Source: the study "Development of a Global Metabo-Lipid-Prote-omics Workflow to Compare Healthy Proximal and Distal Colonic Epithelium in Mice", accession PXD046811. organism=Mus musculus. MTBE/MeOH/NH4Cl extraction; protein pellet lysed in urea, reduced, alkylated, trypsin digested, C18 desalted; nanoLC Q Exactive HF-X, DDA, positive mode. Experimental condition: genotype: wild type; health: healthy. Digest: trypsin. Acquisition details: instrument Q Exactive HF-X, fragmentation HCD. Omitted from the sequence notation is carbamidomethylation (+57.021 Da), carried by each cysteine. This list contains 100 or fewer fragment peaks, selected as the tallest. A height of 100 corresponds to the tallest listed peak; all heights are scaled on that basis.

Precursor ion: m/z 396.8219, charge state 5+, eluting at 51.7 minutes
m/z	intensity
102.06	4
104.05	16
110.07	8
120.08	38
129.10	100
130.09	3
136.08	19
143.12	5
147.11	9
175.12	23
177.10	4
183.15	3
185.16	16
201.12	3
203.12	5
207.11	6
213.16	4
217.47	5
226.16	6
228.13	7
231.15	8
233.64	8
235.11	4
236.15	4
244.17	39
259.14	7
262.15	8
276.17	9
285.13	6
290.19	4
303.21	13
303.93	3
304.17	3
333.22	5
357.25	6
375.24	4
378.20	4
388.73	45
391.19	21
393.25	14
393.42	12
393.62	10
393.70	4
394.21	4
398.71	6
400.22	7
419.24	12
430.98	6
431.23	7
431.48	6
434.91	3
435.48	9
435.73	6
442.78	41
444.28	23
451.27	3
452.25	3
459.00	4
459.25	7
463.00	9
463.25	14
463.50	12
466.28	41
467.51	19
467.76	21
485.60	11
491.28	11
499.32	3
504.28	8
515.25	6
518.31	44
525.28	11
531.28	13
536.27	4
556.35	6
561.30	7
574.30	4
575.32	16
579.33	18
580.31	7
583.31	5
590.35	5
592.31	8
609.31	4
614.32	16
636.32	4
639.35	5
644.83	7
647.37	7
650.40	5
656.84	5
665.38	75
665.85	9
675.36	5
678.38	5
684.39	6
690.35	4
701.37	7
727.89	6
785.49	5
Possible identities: {"LKFHTSRPESFAIYKR": "secure, 99%"}
Formula: C92H142N26O23
Theoretical neutral mass: 1979.0741 Da
Residues whose order the peaks leave open: L1-K2, T5-S10
Fragment ions: 175.12 (y1), 303.21 (y2), 466.28 (y3), 233.64 (y3++), 290.19 (y4++), 650.40 (y5), 217.47 (y5+++), 727.89 (y12++), 485.60 (y12+++), 531.28 (y13+++), 580.31 (y14+++), 592.31 (b10++), 665.85 (b11++), 701.37 (b12++), 583.31 (b10-H2O++), 656.84 (b11-H2O++), 393.42 (prec-NH3^5), 102.06 (imm(E)), 110.07 (imm(H)), 120.08 (imm(F)), 136.08 (imm(Y)), 393.62 (prec-NH3^5 13C)
Probable co-eluting peptide: VKGDVDMSLPK (3+), giving 147.11 (y1), 244.17 (y2), 357.25 (y3), 400.22 (b4), 444.28 (y4), 575.32 (y5), 614.32 (b6), 690.35 (y6)